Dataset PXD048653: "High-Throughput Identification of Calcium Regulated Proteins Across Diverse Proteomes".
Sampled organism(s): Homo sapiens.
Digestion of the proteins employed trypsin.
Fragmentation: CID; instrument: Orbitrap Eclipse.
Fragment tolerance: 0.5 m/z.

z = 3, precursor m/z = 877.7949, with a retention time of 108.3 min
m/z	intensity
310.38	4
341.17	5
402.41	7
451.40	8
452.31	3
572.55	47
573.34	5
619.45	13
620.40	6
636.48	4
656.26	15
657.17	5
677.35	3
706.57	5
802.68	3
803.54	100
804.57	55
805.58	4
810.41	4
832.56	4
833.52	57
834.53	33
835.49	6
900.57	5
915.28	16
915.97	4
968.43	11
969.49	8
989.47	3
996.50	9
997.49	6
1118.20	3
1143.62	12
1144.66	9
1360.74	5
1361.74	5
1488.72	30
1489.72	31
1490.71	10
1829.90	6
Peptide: [TMTpro]-LGMAGVPEDGEQPGWPSPAK[TMTpro], 0.90
Calculated monoisotopic mass: 2630.3660 Da
Intensity explained: 80%
Backbone bonds with an ion: 9 of 19
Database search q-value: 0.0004
Observed mass: 2630.363 Da
Order not fixed by the main ion series: L1-A4, G5-V6, P7-E11, P13-G14, P18-A19
Assigned peaks: 451.40 = y1, 619.45 = y3, 310.38 = y3^2, 706.57 = y4, 803.54 = y5, 402.41 = y5^2, 989.47 = y6, 1143.62 = y8, 572.55 = y8^2, 636.48 = y9^2, 677.35 = b4, 833.52 = b6, 1360.74 = b11, 1488.72 = b12, 915.28 = b15^2, 452.31 = y1 iso1, 620.40 = y3 iso1, 804.57 = y5 iso1, 834.53 = b6 iso1, 1144.66 = y8 iso1, 1361.74 = b11 iso1, 1489.72 = b12 iso1